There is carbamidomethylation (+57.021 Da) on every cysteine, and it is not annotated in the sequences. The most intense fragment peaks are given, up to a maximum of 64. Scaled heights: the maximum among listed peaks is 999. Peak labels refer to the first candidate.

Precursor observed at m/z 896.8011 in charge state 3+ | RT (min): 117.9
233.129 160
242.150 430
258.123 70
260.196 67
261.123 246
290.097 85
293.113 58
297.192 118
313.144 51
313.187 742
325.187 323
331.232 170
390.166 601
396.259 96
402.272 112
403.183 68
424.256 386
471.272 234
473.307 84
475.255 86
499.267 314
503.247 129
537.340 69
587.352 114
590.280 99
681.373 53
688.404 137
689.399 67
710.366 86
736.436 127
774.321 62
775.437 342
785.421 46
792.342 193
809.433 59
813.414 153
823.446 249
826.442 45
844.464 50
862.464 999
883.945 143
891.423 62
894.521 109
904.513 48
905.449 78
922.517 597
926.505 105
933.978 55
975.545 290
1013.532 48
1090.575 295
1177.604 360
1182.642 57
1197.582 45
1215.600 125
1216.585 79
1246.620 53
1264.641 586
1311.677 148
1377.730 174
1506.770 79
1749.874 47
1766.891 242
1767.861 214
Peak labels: int PY-CO at 233.129; b2 at 242.150; int AW at 258.123; y2 at 260.196; int PY at 261.123; int SSD at 290.097; int YE at 293.113; b3 at 313.187; int PGGI at 325.187; y3 at 331.232; int PYE at 390.166; y4 at 402.272; int ISSD at 403.183; int PGGIV at 424.256; a4 at 471.272; y5 at 473.307; b4 at 499.267; int PYEI at 503.247; y6 at 587.352; int PYEIS at 590.280; y7 at 688.404; b7 at 710.366; y8 at 775.437; b8 at 823.446; y9-H2O at 844.464; y9 at 862.464; y17^2 at 883.945; a9 at 894.521; b9-H2O at 904.513; b9 at 922.517; y10 at 975.545; y11 at 1090.575; y12 at 1177.604; b11 at 1182.642; y24-NH3^2 at 1215.600; y13-H2O at 1246.620; y13 at 1264.641; b12 at 1311.677; y14 at 1377.730; y15 at 1506.770; y17-NH3 at 1749.874; y17 at 1766.891
Leading candidate: IQAWPGGIVPYEISSDISSTNAAALK (near certain, 99%)
Matched intensity: 84%
Bond coverage: 20 of 25
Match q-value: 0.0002
Neutral mass: 2687.381 Da
Residues whose order the peaks leave open: I1-Q2, P5-G7, P10-Y11, L25-K26

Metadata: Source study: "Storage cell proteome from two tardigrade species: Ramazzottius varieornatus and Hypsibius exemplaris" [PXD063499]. Organisms in this study: Ramazzottius varieornatus and Hypsibius exemplaris. Two tardigrade species with different desiccation tolerance were compared by proteomics of their isolated storage cells, aiming to identify protein differences that could explain the tolerance disparity. Storage cells were isolated from starved adult animals of each species. Experimental condition: material: storage cells; treatment: starved 48 h. Digestion enzyme: trypsin. Precursors were fragmented using HCD; instrument: Orbitrap Exploris 480.